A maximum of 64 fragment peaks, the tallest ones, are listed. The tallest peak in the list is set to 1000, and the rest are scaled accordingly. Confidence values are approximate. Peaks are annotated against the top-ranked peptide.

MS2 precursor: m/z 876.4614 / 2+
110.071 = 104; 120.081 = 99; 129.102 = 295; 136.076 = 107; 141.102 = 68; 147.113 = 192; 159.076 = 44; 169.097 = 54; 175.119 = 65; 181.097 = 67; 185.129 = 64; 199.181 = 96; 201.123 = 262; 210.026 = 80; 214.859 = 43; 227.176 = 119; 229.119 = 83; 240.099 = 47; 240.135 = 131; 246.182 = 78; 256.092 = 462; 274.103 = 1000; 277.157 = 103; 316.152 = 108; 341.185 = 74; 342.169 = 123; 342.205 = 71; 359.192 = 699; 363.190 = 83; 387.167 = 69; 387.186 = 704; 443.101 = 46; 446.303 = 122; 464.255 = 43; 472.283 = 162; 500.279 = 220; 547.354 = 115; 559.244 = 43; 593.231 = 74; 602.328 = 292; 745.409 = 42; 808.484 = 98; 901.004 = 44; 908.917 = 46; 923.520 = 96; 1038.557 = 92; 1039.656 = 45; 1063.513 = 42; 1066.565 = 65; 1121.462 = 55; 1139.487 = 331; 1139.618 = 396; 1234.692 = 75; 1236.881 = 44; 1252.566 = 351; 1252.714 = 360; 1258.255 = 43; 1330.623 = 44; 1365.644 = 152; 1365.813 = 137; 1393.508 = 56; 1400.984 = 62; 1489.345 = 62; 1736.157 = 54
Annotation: 147.11 [y1 +K]; 246.18 [y2 +V]; 446.30 [y4 +SI]; 547.35 [y5 +T]; 159.08 [b2 +AS]; 274.10 [b3 +D]; 387.19 [b4 +I]; 500.28 [b5 +I]; 129.10 [y1-H2O]; 256.09 [b3-H2O]; 359.19 [a4]; 316.15 [internal-SDI]; 342.21 [internal-DII]; 120.08 [imm F]
Sequence: ASDIILTDDNFTSIVK - 90%
Molecular formula: C77H126N18O28
Theoretical neutral mass: 1750.8989 Da
Backbone bonds with an ion: 8 of 15
Observed mass: 1750.908 Da
Stretches of unproven order: A1-S2, L6-F11, S13-I14

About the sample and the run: Sample source (organism): Homo sapiens. Sample conditions: clinical group: histologically normal; time: adult; material: frontal cortex; extract: basic reversed-phase peptide fractionation; method: basic reversed-phase fractionation, LTQ Orbitrap Elite; fraction: 19. How were the ions fragmented? By HCD.